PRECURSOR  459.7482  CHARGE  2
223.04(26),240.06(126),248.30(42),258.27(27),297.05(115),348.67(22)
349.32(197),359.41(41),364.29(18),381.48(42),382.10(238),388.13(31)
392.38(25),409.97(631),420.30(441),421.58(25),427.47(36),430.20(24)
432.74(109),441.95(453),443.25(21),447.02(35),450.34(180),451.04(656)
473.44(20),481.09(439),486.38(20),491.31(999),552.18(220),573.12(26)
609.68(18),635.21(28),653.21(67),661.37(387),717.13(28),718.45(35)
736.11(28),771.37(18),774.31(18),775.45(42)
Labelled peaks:
mz,ion
248.30,y_2 +TK
349.32,y_3 +T
420.30,y_4 +A
491.31,y_5 +A
661.37,y_7 +GL
258.27,b_2 +EQ
473.44,y_5-H2O
240.06,b_2-H2O
297.05,b_3-H2O
552.18,b_6-H2O
451.04,prec-H2O(2+)
Match: EQGLAATTK
Match confidence: firm
Competing matches: none close
Chemical formula: C38H67N11O15
Monoisotopic mass: 917.4818 Da
Bond coverage: 5 of 8
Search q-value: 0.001
From protein: Elongation factor Ts (tsf, A0A2A5TA19)
Residues: 40-48
Taxon: Eubacterium maltosivorans
Measured neutral mass: 917.482 Da

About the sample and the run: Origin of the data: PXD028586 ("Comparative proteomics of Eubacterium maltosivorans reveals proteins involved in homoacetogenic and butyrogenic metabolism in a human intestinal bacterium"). The sample analysed here came from Eubacterium maltosivorans. Eubacterium maltosivorans, a human intestinal acetogen, was grown on lactate plus acetate, on H2/CO2, or on glucose to find proteins involved in lactate use and in the Wood-Ljungdahl pathway. Cell proteomes from each growth condition (three biological replicates each) were compared. The sample: material: cells; time: late exponential phase. Digestion of the proteins employed trypsin. The spectra come from LTQ Orbitrap, and fragmentation was by CID. Fragment tolerance: 0.5 m/z.